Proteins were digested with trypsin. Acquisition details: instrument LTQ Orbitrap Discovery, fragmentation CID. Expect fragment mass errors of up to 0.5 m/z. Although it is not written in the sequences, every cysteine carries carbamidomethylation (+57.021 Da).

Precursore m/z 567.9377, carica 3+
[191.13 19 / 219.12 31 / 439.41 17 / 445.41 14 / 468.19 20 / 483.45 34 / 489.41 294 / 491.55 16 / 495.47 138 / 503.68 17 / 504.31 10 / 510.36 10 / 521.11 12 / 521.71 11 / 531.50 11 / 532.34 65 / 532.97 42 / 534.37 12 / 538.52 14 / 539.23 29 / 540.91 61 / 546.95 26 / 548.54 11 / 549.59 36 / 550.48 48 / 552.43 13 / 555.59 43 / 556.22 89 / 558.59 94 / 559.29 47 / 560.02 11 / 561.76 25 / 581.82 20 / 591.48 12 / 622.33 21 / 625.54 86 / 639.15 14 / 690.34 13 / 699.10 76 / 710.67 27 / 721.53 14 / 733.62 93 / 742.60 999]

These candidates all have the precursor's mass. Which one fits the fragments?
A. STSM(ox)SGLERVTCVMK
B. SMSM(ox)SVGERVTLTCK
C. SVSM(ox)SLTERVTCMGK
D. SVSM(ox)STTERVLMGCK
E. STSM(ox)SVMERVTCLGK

The peptide is SMSM(ox)SVGERVTLTCK (B). Matching the b and y ions to the spectrum gives 3 for A, 15 for B, 3 for C, 3 for D and 2 for E.

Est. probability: 99%
Interpreted peaks: y5 622.33 | y10++ 581.82 | y11++ 625.54 | y12++ 699.10 | y13++ 742.60 | b2 219.12 | b10++ 540.91 | y13-H2O++ 733.62 | y13-H2O+++ 489.41 | y13+++ or y8-NH3++ 495.47